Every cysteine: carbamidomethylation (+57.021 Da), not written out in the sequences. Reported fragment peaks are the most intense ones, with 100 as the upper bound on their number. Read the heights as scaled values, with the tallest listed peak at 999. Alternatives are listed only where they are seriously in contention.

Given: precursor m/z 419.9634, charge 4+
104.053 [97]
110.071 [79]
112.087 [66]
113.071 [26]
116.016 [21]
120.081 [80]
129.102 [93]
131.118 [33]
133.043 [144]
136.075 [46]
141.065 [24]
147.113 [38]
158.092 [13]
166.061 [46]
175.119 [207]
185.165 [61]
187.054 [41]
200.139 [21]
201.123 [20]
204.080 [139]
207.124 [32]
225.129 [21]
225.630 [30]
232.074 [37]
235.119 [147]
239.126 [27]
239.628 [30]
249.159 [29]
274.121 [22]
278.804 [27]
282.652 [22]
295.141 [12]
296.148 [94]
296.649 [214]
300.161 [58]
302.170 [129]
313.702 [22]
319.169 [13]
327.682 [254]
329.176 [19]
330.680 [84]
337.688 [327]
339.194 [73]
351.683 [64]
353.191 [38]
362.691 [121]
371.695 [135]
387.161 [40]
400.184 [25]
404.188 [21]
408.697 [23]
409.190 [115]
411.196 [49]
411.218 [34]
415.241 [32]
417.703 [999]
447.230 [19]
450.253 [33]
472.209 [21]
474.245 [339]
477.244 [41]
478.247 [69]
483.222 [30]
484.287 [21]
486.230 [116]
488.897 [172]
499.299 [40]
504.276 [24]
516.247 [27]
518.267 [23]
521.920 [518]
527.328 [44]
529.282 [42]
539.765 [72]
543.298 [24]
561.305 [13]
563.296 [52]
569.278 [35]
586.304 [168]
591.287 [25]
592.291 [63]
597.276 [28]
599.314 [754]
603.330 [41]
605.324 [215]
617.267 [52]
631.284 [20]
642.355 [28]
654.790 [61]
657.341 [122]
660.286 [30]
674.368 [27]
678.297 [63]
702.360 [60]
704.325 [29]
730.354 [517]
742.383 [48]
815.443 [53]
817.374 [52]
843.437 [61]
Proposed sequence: IVRDDMLCAGNTRR
P(correct): 99%
Mods: only the fixed ones | Error: -0.1 ppm | Intensity explained: 64% | Bonds covered: 10 of 13 | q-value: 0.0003
Peak labels: [(417.703, "y(7)++"), (599.314, "b(5)"), (521.920, "y(13)+++"), (730.354, "b(6)"), (474.245, "y(8)++"), (337.688, "y(6)++"), (175.119, "y(1)"), (488.897, "y(12)+++"), (586.304, "y(5)-NH3"), (133.043, "Imm-C(cam)"), (204.080, "internal CA-CO"), (302.170, "y(5)++"), (657.341, "y(6)-NH3"), (486.230, "internal VRDD"), (409.190, "y(7)-NH3++"), (104.053, "Imm-M"), (539.765, "y(9)++"), (112.087, "Imm-R-NH3"), (185.165, "a(2)"), (843.437, "b(7)"), (654.790, "y(11)++"), (702.360, "a(6)"), (300.161, "b(5)++"), (815.443, "a(7)"), (817.374, "y(7)-NH3"), (529.282, "y(4)-NH3"), (603.330, "y(5)"), (387.161, "internal RDD"), (232.074, "internal CA"), (415.241, "y(3)-NH3"), (597.276, "y(10)++"), (278.804, "y(7)+++"), (674.368, "y(6)"), (408.697, "y(7)-H2O++"), (274.121, "internal LC"), (484.287, "b(4)"), (329.176, "y(6)-NH3++"), (158.092, "y(1)-NH3")]

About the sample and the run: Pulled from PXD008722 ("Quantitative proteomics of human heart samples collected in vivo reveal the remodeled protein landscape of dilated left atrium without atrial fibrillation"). Sample from Homo sapiens. Conditions of this sample: material: right atrium biopsy; clinical group: mitral valve regurgitation; fraction: 7. Proteolytic enzyme: trypsin. Mass spectrometer: Q Exactive. Fragmentation method: HCD.